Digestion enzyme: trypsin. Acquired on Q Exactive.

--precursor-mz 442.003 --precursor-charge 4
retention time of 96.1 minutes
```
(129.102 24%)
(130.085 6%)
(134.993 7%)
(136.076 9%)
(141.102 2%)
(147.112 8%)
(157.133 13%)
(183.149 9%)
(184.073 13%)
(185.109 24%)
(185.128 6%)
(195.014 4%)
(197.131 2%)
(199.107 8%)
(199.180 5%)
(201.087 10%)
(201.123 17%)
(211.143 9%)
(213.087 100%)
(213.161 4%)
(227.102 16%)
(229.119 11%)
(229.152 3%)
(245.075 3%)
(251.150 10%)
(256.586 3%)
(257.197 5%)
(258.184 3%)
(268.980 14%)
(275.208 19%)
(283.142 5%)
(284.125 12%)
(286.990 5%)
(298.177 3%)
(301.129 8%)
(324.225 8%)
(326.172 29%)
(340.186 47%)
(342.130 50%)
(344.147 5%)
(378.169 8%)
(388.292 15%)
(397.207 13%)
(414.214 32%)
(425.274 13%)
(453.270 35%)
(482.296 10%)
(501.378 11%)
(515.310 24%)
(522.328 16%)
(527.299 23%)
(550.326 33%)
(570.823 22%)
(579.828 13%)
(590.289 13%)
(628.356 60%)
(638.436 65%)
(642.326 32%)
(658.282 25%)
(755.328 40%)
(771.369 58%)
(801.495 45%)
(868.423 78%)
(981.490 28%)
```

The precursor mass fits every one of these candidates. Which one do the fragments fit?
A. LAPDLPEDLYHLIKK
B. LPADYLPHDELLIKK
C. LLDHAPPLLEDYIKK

Pick A, LAPDLPEDLYHLIKK. b and y ions matched to peaks: 11 for A, 6 for B and 3 for C.

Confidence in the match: confident, 99%
Annotated peaks: 129.102 -> y(1)-H2O; 130.085 -> y(1)-NH3; 136.076 -> immonium Y; 147.112 -> y(1); 157.133 -> a(2); 185.128 -> b(2); 257.197 -> y(2)-H2O; 258.184 -> y(2)-NH3; 275.208 -> y(2); 284.125 -> int APD; 326.172 -> int PDL; 340.186 -> int LPE; 342.130 -> int PED; 388.292 -> y(3); 397.207 -> b(4); 414.214 -> int LYH; 501.378 -> y(4); 515.310 -> y(8)++; 527.299 -> int LYHL; 570.823 -> y(9)-H2O++; 579.828 -> y(9)++; 628.356 -> y(10)++; 638.436 -> y(5); 801.495 -> y(6)